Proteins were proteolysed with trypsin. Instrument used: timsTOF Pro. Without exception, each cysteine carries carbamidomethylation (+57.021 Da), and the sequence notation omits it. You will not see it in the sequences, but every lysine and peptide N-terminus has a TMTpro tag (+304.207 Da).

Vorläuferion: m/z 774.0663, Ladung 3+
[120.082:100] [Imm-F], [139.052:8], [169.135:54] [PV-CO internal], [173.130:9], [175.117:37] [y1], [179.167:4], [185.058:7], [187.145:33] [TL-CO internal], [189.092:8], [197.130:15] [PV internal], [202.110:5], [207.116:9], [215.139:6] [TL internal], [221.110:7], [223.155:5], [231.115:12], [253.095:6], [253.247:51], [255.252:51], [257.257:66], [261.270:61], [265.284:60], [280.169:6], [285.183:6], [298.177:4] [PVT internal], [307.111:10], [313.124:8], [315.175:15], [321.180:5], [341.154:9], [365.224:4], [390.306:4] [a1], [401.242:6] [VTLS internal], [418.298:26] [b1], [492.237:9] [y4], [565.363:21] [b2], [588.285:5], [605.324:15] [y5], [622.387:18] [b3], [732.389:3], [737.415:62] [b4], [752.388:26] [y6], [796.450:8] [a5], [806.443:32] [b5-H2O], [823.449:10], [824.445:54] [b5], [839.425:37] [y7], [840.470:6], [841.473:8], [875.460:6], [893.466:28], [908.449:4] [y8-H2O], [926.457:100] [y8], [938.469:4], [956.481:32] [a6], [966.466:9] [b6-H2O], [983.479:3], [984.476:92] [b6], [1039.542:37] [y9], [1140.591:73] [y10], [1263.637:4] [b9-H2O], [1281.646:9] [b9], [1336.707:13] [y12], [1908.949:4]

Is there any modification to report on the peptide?
No, none to report.

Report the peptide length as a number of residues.
Number of residues: 18.

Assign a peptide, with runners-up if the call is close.
- LFGDSCPVTLSSFLTSER, probability 0.99